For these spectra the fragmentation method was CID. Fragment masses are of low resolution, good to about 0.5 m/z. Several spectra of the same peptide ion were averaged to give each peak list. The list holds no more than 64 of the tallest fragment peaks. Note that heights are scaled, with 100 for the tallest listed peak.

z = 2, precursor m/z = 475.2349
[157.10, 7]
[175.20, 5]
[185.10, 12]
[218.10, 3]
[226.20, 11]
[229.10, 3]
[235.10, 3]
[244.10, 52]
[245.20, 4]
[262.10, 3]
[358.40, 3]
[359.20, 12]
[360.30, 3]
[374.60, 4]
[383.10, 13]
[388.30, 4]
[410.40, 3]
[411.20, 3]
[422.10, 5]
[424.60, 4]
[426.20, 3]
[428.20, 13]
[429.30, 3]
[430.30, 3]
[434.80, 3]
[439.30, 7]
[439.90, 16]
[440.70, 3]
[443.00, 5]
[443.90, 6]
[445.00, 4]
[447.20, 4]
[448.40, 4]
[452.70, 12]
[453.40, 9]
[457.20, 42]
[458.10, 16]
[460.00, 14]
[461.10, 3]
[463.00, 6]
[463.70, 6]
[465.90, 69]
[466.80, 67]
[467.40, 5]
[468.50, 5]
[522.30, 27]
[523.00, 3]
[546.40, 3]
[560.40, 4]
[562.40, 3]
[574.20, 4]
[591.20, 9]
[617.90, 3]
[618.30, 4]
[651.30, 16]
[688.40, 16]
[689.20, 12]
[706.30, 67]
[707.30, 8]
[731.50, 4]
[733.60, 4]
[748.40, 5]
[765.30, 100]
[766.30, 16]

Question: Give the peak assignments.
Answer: y2 +PK = 244.10, y3 +D = 359.20, y4 +Y = 522.30, y5 +E = 651.30, y6 +N = 765.30, y6 2+ = 383.10, y7 2+ +L = 439.90, b2 +AL = 185.10, b4 +NE = 428.20, b5 +Y = 591.20, b6 +D = 706.30, y2-H2O = 226.20, y6-NH3 = 748.40, b5-NH3 = 574.20, a2 = 157.10, precursor-H2O 2+ = 465.90, y3 M+1 = 360.30, b4 M+1 = 429.30, b6 M+1 = 707.30, y6 M+1 = 766.30

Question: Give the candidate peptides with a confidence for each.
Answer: ALNEYDPK 0.99

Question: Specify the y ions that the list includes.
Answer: y2, y3, y4, y5, y6 and y7.

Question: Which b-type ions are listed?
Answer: b2, b4, b5 and b6.

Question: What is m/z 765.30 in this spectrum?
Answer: For m/z 765.30, the assignment is y6: the last 6 residues (NEYDPK), charge 1+.

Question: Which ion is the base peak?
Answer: You are looking at y6 at m/z 765.30, which corresponds to the last 6 residues (NEYDPK), charge 1+.